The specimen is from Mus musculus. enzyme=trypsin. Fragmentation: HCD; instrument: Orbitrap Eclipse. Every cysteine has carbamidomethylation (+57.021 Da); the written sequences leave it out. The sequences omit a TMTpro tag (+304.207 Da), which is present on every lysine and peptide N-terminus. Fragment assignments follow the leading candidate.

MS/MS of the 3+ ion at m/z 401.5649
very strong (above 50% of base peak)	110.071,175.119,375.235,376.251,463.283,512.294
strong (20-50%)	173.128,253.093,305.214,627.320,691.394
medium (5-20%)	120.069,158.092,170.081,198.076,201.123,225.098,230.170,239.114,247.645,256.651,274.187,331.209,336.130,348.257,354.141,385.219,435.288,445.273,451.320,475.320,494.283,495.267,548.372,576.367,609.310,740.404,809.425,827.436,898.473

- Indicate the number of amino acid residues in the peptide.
  8 residues.

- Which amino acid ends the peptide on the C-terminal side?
  R (arginine).

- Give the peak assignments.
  {"175.119": "y1", "274.187": "y2", "375.235": "y3", "512.294": "y4", "256.651": "y4 2+", "627.320": "y5", "740.404": "y6", "827.436": "y7", "376.251": "b1", "463.283": "b2", "576.367": "b3", "691.394": "b4", "158.092": "y1-NH3", "494.283": "y4-H2O", "495.267": "y4-NH3", "247.645": "y4-H2O 2+", "609.310": "y5-H2O", "809.425": "y7-H2O", "445.273": "b2-H2O", "348.257": "a1", "435.288": "a2", "548.372": "a3", "173.128": "internal SL-CO", "201.123": "internal SL", "225.098": "internal DH-CO", "239.114": "internal HT", "253.093": "internal DH", "336.130": "internal DHT-H2O", "354.141": "internal DHT", "110.071": "imm(H)", "305.214": "cleaved tag"}

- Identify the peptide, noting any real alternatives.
  - ASLDHTVR 99%

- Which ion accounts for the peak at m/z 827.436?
  For m/z 827.436, the assignment is y7: the last 7 residues (SLDHTVR), charge 1+.